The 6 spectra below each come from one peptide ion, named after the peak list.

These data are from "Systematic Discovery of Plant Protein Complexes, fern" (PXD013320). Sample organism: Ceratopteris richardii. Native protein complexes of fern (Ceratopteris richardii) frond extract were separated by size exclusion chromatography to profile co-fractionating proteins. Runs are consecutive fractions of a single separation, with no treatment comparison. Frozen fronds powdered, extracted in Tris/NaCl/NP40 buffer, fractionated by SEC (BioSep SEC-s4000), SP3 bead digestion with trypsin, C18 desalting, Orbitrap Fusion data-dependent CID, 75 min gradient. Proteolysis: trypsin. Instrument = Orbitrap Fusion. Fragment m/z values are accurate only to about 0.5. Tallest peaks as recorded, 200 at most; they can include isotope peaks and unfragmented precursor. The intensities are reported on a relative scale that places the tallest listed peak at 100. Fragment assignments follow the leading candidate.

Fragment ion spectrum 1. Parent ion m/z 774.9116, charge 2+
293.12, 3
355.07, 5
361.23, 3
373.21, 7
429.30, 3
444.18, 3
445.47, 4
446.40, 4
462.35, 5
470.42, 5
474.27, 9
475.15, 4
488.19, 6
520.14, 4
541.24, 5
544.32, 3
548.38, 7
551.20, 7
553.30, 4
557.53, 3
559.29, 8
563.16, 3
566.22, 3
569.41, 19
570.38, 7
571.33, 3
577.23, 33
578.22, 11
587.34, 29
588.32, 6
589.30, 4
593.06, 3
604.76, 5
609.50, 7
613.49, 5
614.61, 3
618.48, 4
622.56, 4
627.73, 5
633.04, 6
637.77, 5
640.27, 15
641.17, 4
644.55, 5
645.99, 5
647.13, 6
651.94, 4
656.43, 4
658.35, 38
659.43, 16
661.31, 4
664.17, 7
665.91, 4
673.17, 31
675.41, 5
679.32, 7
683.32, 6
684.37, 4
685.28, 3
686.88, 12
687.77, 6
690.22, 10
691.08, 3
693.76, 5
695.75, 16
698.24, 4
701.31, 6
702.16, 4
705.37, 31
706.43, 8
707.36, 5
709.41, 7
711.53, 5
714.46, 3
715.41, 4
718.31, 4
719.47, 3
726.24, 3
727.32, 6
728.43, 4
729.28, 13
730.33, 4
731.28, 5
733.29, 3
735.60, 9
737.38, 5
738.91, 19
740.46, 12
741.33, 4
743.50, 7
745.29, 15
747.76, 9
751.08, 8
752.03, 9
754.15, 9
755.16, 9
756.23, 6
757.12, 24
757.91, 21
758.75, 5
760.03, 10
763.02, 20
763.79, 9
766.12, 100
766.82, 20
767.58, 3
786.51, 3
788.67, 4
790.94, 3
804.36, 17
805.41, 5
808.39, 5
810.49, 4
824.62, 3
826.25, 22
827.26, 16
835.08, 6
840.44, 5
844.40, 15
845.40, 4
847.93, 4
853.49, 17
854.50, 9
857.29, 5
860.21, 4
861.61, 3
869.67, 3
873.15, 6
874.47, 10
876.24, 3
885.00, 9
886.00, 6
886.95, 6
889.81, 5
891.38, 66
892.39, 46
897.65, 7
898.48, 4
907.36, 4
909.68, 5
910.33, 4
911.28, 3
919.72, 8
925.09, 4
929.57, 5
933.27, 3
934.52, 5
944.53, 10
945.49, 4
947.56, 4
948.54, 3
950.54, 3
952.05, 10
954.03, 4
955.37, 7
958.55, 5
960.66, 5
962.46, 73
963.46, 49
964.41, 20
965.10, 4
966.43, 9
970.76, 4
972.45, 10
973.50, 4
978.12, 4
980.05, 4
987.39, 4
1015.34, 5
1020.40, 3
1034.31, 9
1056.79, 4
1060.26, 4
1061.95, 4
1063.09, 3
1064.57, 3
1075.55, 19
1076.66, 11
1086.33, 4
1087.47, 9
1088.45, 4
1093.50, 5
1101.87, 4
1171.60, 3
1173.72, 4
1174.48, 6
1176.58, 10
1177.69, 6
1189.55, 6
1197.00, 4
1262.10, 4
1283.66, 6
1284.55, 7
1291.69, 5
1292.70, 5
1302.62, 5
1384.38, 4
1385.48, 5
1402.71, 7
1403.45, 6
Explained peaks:
mz,ion
355.07,b4-H2O
361.23,y3
373.21,b4
474.27,b5
475.15,b5 isotope
559.29,a6 or y5-H2O
577.23,y5
578.22,y5 isotope
587.34,b6
588.32,b6 isotope
640.27,b7-H2O
641.17,b7-H2O isotope
658.35,b7
659.43,b7 isotope
695.75,y13^2+
705.37,y6
706.43,y6 isotope
727.32,b8-H2O
745.29,b8
766.12,precursor-H2O^2+
804.36,y7
805.41,y7 isotope
844.40,b9
845.40,b9 isotope
891.38,y8
892.39,y8 isotope
962.46,y9
963.46,y9 isotope
972.45,b10
973.50,b10 isotope
1075.55,y10
1076.66,y10 isotope
1087.47,b11
1088.45,b11 isotope
1176.58,y11
1177.69,y11 isotope
1284.55,b13-NH3
1291.69,y12
1402.71,b14
ID: SAVDTLASVQDTLTK
Confidence: 0.99
Competing matches: nothing close

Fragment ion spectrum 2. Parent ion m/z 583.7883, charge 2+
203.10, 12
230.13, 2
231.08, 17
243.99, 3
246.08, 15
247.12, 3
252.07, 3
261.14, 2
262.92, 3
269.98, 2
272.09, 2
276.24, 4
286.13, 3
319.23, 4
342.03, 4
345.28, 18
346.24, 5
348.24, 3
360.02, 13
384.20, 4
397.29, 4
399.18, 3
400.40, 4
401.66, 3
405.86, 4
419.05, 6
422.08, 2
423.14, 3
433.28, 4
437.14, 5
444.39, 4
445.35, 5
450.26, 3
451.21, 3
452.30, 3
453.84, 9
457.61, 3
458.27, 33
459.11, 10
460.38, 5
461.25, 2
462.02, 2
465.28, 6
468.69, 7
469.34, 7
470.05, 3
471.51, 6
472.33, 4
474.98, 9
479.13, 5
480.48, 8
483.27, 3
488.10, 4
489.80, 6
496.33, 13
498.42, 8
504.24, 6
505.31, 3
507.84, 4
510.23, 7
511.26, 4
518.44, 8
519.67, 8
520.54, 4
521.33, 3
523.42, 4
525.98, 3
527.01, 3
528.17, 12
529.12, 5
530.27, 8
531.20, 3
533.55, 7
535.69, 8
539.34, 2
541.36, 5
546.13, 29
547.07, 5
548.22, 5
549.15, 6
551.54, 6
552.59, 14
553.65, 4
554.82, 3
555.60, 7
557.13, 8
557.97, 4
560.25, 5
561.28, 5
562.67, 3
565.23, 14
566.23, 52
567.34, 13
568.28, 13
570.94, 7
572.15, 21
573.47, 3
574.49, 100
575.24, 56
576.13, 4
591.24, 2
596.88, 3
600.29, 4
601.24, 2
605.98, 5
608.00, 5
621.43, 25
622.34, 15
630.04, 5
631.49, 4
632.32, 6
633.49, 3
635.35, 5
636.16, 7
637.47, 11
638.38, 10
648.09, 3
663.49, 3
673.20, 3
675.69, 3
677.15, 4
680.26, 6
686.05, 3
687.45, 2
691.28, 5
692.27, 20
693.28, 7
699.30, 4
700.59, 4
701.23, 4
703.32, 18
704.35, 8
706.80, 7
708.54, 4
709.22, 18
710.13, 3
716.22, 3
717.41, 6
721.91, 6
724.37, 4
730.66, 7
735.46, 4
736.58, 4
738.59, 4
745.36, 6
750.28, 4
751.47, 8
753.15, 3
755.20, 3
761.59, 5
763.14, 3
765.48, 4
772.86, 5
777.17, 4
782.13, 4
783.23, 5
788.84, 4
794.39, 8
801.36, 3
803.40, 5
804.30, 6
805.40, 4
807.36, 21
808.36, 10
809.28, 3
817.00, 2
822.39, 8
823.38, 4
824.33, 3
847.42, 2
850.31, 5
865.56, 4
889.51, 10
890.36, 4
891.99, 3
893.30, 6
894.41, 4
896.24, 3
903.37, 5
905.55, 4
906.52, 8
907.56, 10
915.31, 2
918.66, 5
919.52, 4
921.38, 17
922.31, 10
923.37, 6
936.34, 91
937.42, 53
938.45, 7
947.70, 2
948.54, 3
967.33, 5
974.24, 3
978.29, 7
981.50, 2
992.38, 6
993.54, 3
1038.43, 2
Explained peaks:
mz,ion
203.10,a2
231.08,b2
246.08,y2
342.03,b3-H2O
345.28,y3
360.02,b3
458.27,y4
459.11,y4 isotope
474.98,b4
528.17,b5-H2O
529.12,b5-H2O isotope
546.13,b5
547.07,b5 isotope
574.49,precursor-H2O^2+
621.43,y5
692.27,y6
693.28,y6 isotope
709.22,b6
710.13,b6 isotope
804.30,b7-H2O
807.36,y7
808.36,y7 isotope
822.39,b7
823.38,b7 isotope
903.37,b8-H2O
921.38,b8
922.31,b8 isotope
936.34,y8
937.42,y8 isotope
992.38,b9
993.54,b9 isotope
ID: TEEDAYLVAR
Confidence: 0.99
Competing matches: nothing close

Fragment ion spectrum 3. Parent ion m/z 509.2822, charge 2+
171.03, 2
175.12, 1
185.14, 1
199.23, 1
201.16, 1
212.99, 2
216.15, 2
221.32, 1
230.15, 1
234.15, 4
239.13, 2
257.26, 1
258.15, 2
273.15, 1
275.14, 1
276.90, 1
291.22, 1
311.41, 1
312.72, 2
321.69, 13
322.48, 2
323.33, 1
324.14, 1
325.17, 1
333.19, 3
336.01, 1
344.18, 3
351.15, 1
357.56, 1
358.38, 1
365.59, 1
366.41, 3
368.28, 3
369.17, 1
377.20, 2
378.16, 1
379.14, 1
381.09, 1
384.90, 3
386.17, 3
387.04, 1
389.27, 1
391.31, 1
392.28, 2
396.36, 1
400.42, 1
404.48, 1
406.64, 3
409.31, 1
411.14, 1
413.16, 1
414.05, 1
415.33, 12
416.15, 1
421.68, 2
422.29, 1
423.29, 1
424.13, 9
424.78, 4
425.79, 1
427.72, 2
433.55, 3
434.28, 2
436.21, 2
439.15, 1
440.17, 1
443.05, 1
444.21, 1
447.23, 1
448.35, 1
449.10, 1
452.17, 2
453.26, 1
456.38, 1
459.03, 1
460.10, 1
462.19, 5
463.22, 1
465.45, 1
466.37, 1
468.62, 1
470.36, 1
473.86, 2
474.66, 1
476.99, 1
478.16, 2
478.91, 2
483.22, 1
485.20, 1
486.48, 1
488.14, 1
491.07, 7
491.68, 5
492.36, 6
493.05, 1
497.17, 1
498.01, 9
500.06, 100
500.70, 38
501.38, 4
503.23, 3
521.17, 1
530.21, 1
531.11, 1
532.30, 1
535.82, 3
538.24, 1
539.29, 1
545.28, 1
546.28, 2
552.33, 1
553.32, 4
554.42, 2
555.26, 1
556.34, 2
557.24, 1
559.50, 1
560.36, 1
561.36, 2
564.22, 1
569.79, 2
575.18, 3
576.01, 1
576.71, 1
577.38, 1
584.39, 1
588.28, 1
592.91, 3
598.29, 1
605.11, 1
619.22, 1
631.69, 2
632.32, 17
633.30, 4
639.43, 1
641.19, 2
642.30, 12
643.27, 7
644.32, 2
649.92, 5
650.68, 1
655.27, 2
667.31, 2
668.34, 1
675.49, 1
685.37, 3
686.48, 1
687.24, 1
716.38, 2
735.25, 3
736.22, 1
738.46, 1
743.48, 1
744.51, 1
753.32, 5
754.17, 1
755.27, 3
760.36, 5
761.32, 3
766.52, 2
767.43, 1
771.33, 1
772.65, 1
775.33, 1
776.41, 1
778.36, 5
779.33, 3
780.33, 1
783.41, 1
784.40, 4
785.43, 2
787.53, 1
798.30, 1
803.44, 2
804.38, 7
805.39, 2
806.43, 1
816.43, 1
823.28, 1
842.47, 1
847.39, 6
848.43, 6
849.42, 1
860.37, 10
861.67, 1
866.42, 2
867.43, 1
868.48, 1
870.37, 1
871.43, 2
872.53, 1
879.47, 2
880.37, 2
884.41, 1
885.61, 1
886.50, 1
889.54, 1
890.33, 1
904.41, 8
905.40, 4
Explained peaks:
mz,ion
234.15,y2
258.15,b3
333.19,y3
386.17,b4
387.04,b4 isotope
415.33,y8-H2O^2+
424.13,y8^2+
462.19,y4
463.22,y4 isotope
500.06,precursor-H2O^2+
556.34,b6
557.24,b6 isotope
632.32,y6
633.30,y6 isotope
685.37,b7
686.48,b7 isotope
760.36,y7
761.32,y7 isotope
784.40,b8
785.43,b8 isotope
847.39,y8
871.43,b9
872.53,b9 isotope
904.41,y9
905.40,y9 isotope
ID: LGSQGLEVSK
Confidence: 0.99
Competing matches: nothing close

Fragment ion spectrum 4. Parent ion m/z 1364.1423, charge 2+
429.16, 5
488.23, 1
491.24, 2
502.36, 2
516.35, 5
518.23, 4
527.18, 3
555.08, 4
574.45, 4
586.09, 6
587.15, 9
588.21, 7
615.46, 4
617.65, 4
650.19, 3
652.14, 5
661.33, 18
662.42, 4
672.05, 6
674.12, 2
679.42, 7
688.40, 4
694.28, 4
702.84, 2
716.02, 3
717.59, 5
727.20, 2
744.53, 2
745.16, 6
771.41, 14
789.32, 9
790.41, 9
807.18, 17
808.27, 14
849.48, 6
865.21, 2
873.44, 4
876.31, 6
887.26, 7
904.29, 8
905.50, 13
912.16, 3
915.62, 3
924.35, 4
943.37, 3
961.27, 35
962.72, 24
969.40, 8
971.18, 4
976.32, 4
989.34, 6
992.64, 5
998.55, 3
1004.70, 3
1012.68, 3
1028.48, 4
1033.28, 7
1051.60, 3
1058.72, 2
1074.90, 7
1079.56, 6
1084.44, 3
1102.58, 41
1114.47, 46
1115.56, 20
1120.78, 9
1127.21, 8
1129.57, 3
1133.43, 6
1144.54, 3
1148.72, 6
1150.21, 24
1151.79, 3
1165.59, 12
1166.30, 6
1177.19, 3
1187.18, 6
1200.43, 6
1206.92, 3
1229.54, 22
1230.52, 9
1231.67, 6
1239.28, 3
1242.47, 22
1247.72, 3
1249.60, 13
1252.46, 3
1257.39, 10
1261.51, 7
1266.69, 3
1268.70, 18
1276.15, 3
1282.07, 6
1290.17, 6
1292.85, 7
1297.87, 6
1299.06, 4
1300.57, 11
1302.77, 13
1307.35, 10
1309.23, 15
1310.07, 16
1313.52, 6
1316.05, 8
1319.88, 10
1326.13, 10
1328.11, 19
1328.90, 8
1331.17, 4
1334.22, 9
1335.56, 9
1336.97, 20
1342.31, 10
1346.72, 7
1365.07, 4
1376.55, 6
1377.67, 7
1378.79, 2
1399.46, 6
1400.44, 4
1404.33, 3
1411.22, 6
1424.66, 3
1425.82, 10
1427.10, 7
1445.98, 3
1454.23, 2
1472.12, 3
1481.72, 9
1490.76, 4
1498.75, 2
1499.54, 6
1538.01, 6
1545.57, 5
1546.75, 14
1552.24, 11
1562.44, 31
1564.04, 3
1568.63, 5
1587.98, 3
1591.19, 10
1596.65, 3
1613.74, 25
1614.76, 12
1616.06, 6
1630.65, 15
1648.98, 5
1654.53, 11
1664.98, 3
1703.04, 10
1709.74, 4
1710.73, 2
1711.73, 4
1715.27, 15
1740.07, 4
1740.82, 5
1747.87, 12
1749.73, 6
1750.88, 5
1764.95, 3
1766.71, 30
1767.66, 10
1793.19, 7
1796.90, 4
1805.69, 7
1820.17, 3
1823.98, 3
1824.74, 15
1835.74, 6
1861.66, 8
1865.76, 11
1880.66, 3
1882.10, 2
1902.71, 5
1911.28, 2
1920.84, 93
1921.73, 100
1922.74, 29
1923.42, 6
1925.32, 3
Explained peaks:
mz,ion
488.23,b5
587.15,b6
661.33,y7
662.42,y7 isotope
789.32,b8-H2O
807.18,b8
876.31,a9
904.29,y9 or b9
943.37,b10-H2O
961.27,b10
1114.47,y11
1115.56,y11 isotope
1120.78,y21^2+
1165.59,b12
1229.54,y12
1230.52,y12 isotope
1257.39,y24^2+
1376.55,y13
1498.75,b14
1562.44,y14
1613.74,b15
1614.76,b15 isotope
1709.74,y15
1749.73,y16-NH3
1750.88,y16-NH3 isotope
1766.71,y16
1767.66,y16 isotope
1920.84,y18
1921.73,y18 isotope
ID: LTGTDVGYPGGFWFDPLGWGSGSPEK
Confidence: 0.90
Competing matches: nothing close

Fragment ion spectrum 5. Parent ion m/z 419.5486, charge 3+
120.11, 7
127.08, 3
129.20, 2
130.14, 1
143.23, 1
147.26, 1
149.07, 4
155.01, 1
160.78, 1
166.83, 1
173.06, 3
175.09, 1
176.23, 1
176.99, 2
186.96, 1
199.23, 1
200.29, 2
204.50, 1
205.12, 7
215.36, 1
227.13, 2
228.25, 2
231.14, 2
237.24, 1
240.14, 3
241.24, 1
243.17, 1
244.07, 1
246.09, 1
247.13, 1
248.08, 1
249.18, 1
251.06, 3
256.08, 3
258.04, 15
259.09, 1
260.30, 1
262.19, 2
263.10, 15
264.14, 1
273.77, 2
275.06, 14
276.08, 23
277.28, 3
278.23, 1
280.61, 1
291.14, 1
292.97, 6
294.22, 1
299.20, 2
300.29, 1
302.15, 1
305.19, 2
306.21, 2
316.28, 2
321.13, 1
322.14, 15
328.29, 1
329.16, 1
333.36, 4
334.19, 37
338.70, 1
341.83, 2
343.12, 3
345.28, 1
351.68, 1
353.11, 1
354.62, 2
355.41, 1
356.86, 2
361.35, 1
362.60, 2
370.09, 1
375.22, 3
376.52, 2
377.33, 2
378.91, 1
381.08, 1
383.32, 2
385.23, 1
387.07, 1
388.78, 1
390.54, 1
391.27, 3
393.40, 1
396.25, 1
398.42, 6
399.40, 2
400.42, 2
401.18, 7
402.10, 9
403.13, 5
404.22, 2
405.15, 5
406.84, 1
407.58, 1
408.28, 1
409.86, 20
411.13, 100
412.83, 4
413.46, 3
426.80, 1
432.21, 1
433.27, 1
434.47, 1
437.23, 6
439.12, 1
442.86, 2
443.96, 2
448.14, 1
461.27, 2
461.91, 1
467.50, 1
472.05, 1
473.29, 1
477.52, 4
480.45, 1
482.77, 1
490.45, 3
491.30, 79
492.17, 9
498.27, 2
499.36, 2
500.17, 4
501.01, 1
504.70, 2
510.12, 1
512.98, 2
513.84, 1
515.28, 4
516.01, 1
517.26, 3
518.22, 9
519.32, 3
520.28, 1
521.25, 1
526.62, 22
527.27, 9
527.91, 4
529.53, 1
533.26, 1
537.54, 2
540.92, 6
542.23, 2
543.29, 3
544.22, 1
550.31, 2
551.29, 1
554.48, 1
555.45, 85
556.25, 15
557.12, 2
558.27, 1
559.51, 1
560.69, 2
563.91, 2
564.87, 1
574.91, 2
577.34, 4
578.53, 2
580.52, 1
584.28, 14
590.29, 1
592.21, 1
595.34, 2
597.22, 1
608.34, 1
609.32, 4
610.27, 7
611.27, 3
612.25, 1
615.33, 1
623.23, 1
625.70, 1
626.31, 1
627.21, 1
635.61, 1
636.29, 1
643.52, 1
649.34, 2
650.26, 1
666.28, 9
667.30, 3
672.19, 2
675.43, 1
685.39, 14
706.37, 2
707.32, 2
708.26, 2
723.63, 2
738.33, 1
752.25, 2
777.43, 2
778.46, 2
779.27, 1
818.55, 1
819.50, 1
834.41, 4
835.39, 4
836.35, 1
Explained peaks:
mz,ion
205.12,b2
258.04,b3-H2O or y2-H2O
276.08,y2 or b3
391.27,y3
409.86,y6^2+
411.13,a4
491.30,y7^2+ or b8^2+
518.22,y8-NH3^2+ or y8-H2O^2+
526.62,y8^2+
555.45,y9^2+
ID: FGAYWIKDEK
Confidence: 0.99
Competing matches: nothing close

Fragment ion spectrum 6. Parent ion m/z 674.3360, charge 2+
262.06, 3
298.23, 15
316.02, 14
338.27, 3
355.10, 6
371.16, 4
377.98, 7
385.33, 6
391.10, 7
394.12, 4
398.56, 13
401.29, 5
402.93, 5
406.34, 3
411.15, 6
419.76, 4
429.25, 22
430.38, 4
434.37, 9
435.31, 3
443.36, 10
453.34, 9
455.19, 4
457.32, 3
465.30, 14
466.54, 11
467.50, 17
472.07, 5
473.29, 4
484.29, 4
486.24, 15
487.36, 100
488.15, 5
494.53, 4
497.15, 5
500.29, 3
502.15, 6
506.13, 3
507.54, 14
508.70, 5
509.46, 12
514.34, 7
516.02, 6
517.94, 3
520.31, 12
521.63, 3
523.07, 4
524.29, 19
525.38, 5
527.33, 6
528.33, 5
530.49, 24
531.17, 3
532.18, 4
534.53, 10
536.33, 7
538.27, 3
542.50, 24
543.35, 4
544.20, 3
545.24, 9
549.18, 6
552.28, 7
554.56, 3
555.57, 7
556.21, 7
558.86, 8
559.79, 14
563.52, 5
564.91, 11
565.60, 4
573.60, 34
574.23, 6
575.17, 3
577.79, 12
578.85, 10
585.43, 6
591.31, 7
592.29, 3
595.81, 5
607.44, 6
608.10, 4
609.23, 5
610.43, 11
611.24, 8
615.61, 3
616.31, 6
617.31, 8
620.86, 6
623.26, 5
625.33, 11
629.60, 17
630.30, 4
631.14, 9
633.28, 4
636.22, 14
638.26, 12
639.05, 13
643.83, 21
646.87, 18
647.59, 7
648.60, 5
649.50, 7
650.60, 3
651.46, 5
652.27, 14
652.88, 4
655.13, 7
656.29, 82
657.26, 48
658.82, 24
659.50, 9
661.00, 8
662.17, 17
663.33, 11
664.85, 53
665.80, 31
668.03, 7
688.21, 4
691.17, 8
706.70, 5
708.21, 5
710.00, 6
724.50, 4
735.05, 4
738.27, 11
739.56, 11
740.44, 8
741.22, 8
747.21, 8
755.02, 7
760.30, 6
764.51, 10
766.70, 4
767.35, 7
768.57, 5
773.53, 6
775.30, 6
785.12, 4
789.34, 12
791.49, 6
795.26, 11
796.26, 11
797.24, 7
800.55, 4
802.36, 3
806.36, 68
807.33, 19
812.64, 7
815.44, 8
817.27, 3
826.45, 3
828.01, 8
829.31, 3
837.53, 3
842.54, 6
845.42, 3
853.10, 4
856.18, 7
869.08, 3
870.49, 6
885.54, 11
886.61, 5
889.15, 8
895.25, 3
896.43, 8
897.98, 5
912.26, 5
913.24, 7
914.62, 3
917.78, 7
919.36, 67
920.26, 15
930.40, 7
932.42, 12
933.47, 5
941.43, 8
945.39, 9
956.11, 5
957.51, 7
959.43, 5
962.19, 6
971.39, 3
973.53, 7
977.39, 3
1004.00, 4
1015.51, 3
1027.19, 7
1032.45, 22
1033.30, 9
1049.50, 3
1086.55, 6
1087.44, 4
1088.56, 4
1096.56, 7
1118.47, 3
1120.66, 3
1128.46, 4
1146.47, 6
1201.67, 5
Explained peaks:
mz,ion
262.06,y2
298.23,b3-H2O
316.02,b3
391.10,y3
401.29,a4
429.25,b4
430.38,b4 isotope
506.13,y4
514.34,a5
524.29,b5-H2O
525.38,b5-H2O isotope
545.24,y5-H2O
573.60,y10^2+
664.85,precursor-H2O^2+
806.36,y7
807.33,y7 isotope
842.54,b8
919.36,y8
920.26,y8 isotope
957.51,b9
1032.45,y9
1033.30,y9 isotope
1086.55,b10
1087.44,b10 isotope
ID: TTILIDQGDEDK
Confidence: 0.99
Competing matches: nothing close